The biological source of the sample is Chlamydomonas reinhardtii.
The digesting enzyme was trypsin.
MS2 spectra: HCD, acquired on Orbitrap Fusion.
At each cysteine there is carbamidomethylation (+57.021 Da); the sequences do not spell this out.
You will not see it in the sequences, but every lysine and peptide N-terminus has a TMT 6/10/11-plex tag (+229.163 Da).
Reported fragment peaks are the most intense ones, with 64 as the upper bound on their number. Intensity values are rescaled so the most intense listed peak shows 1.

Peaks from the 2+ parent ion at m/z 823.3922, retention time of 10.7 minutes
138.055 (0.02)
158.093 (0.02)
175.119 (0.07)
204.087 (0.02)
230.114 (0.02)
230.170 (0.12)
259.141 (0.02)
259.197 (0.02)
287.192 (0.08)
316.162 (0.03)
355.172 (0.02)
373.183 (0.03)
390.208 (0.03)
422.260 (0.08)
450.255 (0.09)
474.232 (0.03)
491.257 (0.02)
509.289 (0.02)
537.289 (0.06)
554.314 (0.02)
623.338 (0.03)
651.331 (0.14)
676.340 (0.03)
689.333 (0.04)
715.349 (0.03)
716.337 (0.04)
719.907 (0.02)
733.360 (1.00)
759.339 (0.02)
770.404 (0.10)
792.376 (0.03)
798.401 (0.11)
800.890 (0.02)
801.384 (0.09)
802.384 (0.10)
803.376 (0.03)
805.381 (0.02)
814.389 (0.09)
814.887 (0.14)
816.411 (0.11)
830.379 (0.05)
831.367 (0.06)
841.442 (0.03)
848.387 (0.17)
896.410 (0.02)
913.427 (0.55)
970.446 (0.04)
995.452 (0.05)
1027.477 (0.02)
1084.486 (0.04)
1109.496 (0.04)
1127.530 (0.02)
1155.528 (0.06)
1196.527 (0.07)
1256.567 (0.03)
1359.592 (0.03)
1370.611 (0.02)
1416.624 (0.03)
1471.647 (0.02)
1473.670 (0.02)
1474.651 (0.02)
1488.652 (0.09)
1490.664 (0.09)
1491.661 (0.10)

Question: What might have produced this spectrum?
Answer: GYSNFN[Deamidated]GGGATGGTR
Estimated probability: 99%

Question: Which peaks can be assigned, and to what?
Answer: 158.093 (y1-NH3); 175.119 (y1); 230.114 (internal-GAT); 230.170 (intact tag); 259.141 (y2-NH3); 259.197 (a1); 287.192 (b1); 316.162 (y3-NH3); 373.183 (y4-NH3); 390.208 (y4); 422.260 (a2); 450.255 (b2); 474.232 (y5-NH3); 491.257 (y5); 509.289 (a3); 537.289 (b3); 623.338 (a4); 651.331 (b4); 676.340 (y8); 715.349 (y9-H2O); 716.337 (y9-NH3); 733.360 (y9); 770.404 (a5); 798.401 (b5); 814.389 (prec-H2O²⁺); 814.887 (prec-NH3²⁺); 830.379 (y10-H2O); 831.367 (y10-NH3); 848.387 (y10); 913.427 (b6); 970.446 (b7); 995.452 (y11); 1027.477 (b8); 1084.486 (b9); 1109.496 (y12); 1127.530 (a10); 1155.528 (b10); 1196.527 (y13); 1256.567 (b11); 1359.592 (y14); 1370.611 (b13)

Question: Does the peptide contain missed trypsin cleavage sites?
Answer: It has none.

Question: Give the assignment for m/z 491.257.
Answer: m/z 491.257 is identified as y5, representing the last 5 residues (TGGTR), charge 1+.

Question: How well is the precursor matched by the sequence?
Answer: Using the theoretical m/z of 823.3920, one obtains an error of +0.2 ppm.

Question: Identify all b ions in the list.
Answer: b1, b2, b3, b4, b5, b6, b7, b8, b9, b10, b11 and b13.